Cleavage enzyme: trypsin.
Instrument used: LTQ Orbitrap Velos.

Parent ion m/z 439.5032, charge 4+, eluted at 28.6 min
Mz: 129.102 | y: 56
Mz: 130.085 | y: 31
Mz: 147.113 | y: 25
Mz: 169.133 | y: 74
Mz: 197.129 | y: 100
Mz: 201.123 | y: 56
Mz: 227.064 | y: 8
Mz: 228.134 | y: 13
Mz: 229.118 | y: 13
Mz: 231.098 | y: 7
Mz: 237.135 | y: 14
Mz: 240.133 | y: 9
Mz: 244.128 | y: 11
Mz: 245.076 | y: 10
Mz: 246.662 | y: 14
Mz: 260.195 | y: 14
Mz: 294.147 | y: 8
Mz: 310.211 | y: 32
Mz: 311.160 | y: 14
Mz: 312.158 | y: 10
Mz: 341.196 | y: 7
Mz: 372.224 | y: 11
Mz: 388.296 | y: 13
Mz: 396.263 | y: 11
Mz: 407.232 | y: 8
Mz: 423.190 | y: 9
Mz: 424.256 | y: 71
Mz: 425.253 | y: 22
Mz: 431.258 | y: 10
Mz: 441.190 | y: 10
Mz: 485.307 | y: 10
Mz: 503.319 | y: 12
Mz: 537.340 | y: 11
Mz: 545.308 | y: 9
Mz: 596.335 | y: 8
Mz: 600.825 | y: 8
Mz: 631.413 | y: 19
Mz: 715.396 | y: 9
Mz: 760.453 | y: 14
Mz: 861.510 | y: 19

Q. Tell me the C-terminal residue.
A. The residue is lysine (K).

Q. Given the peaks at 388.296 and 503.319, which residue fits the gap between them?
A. A residue mass of 115.027, that of aspartate (D), matches the observed gap of 115.023.

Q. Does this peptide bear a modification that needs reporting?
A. Negative.

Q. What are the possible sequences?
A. {"PVINIEDLTEKDKLK": 0.99}

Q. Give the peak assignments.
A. {"y1": 147.113, "y2": 260.195, "y3": 388.296, "y4": 503.319, "y5": 631.413, "y6": 760.453, "y7": 861.510, "y7²⁺": 431.258, "y9²⁺": 545.308, "b2": 197.129, "b3": 310.211, "b4": 424.256, "b5": 537.340, "y1-H2O": 129.102, "y1-NH3": 130.085, "y4-H2O": 485.307, "y6-NH3²⁺": 372.224, "y10-H2O²⁺": 600.825, "b4-NH3": 407.232, "a2": 169.133, "a4": 396.263, "DL-CO internal": 201.123, "ED-H2O internal": 227.064, "IN internal": 228.134, "DL internal": 229.118, "TE internal": 231.098, "KD internal": 244.128, "ED internal": 245.076}

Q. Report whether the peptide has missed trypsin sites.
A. Cleavage did not occur after K11 and K13; the total is 2.